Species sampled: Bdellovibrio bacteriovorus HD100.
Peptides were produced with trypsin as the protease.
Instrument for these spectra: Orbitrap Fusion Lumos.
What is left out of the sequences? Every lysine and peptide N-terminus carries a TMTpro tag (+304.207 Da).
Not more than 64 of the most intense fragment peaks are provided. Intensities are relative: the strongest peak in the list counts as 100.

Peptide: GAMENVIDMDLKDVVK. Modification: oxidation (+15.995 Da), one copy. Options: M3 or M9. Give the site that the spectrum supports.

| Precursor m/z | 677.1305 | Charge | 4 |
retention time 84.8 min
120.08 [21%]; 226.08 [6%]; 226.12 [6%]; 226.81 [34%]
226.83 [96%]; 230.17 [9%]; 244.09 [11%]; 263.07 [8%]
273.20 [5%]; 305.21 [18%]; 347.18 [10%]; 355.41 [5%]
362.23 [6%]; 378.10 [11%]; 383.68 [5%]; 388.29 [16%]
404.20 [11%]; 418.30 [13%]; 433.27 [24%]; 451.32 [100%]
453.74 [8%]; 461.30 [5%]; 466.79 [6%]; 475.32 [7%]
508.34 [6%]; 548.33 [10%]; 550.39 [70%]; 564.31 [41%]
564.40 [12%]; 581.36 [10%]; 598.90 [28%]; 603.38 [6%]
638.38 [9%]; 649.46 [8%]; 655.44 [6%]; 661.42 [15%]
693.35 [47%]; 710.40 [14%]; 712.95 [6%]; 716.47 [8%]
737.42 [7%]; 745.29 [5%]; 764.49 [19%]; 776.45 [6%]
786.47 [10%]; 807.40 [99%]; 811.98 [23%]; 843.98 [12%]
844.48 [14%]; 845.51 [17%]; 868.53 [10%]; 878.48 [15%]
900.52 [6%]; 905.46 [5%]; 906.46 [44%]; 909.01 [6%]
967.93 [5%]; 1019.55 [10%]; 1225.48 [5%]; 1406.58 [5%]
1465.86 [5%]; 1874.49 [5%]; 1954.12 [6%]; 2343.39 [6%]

The position is M9, as in GAMENVIDM(ox)DLKDVVK. Take b4 at 693.35, b5 at 807.40 and b6 at 906.46: this evidence fits M9 and not M3.

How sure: 99%
Fragment ions: 226.08 is int(EN-H2O) | 244.09 is int(EN) | 263.07 is int(DM(ox)) | 305.21 is whole tag | 362.23 is b1 | 378.10 is int(DM(ox)D) | 433.27 is b2 | 451.32 is y1 | 548.33 is int(KD) | 550.39 is y2 | 564.31 is b3 | 598.90 is y5²⁺ | 649.46 is y3 | 655.44 is y6²⁺ | 661.42 is int(DLK) | 693.35 is b4 | 712.95 is y7²⁺ | 764.49 is y4 | 786.47 is y8²⁺ | 807.40 is b5 | 811.98 is y9-CH4SO²⁺ | 843.98 is y9²⁺ | 844.48 is y9²⁺ isotope | 868.53 is y10-CH4SO²⁺ | 878.48 is a6 | 900.52 is y10²⁺ | 906.46 is b6 | 1019.55 is b7